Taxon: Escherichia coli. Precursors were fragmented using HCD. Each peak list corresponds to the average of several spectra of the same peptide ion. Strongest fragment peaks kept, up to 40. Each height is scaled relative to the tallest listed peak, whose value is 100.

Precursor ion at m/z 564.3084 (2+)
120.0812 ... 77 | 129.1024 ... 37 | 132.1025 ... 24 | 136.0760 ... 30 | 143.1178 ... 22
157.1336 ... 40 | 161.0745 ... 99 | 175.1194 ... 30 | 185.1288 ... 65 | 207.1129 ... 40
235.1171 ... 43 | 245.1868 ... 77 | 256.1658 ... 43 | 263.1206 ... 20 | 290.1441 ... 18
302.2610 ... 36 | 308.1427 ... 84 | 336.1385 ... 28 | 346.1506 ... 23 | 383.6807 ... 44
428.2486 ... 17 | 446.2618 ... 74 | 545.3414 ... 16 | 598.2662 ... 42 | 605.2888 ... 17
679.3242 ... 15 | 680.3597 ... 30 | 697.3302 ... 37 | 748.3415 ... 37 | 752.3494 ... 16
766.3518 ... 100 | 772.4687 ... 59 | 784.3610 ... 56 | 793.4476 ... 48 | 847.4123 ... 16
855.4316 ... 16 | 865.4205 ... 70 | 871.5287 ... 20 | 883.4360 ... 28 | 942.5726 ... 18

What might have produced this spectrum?
HPEYAVSVLL (confidence 99%)

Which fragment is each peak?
{"132.1025": "y1", "136.0760": "immonium Y", "235.1171": "b2", "245.1868": "y2", "346.1506": "b3-H2O", "383.6807": "b7-H2O^2", "598.2662": "b5", "679.3242": "b6-H2O", "697.3302": "b6", "766.3518": "b7-H2O", "784.3610": "b7", "855.4316": "a8", "865.4205": "b8-H2O", "883.4360": "b8"}

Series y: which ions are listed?
y1 and y2.

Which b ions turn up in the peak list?
b2, b5, b6, b7 and b8.

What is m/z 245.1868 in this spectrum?
mz=245.1868; ion=y2; description=the last 2 residues (LL), charge 1+